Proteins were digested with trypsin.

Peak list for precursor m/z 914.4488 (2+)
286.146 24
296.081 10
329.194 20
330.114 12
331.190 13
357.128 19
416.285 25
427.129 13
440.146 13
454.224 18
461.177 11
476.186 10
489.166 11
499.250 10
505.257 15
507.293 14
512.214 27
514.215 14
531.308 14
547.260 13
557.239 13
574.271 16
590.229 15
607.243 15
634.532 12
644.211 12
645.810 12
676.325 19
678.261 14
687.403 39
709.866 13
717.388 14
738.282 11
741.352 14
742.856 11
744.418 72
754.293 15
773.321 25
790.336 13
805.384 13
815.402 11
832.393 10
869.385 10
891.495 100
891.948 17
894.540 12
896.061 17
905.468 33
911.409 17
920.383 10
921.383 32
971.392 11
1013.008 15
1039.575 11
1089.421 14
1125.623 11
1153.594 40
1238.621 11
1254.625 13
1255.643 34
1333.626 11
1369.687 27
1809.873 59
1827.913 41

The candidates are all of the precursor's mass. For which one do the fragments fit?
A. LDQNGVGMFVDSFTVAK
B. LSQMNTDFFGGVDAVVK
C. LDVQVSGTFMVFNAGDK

The peptide is LSQMNTDFFGGVDAVVK (B). b and y ion matches: 0 for A, 9 for B and 0 for C.

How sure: 0.99
Assigned peaks: y4 at 416.285, int SQMN at 461.177, y5 at 531.308, b5-17 at 557.239, b5 at 574.271, y13-17(2+) at 676.325, y7 at 687.403, y14-18(2+) at 741.352, y8 at 744.418, b7-17 at 773.321, b7 at 790.336, y15-18(2+) at 805.384, y9 at 891.495, b8-17 at 920.383, y11 at 1153.594, y12 at 1254.625